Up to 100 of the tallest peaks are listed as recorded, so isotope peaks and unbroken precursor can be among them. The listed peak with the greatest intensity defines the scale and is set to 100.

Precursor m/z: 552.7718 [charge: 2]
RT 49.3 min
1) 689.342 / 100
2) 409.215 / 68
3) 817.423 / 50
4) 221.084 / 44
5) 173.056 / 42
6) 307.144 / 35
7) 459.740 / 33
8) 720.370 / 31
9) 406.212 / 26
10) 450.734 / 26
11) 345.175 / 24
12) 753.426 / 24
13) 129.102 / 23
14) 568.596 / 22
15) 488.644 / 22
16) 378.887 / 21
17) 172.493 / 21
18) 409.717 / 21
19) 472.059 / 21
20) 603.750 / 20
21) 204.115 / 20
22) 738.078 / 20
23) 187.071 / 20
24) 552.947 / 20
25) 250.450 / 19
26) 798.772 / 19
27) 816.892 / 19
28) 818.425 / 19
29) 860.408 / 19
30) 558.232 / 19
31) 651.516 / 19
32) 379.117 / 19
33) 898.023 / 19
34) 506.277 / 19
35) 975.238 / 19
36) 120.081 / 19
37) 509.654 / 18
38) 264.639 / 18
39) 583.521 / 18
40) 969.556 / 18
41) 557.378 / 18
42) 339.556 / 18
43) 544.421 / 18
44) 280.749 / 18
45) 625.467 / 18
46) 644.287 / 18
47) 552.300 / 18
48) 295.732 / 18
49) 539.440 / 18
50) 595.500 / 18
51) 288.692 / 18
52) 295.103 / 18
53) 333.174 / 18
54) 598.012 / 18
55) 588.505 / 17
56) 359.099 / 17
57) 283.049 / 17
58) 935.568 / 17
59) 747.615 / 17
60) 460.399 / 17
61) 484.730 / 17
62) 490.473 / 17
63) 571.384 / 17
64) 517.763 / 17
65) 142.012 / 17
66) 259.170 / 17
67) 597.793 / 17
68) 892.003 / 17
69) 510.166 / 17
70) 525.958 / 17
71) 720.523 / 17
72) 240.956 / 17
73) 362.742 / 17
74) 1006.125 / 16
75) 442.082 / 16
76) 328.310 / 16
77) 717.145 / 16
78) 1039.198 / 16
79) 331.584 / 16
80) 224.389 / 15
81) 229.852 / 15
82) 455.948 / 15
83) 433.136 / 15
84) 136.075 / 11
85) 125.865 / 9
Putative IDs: {"GETPDVM[+15.9949]LAR": 0.90}
Modified residues: oxidation on M7
Formula: C45H77N13O17S
Backbone bonds with an ion: 4 of 9
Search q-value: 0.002
From protein: Peptidase C1A papain C-terminal domain-containing protein (CHLRE_02g119900v5, A0A2K3E3Q4)
Location: 112-121
Taxon: Chlamydomonas reinhardtii
Order not fixed by the main ion series: G1-E2, D5-V6, M7-R10
Identified fragments:
187.071 → b2
409.215 → y7++
409.717 → y7++ isotope
450.734 → y8-H2O++
459.740 → y8++
506.277 → y4
720.370 → y6
753.426 → y7-CH4SO
817.423 → y7
818.425 → y7 isotope

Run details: Biological source: Chlamydomonas reinhardtii. Conditions of this sample: material: soluble secretome of mating gametes; extract: SDS-PAGE gel slice, tryptic digest. Protein cleavage by trypsin. Analysis was carried out on Orbitrap Fusion.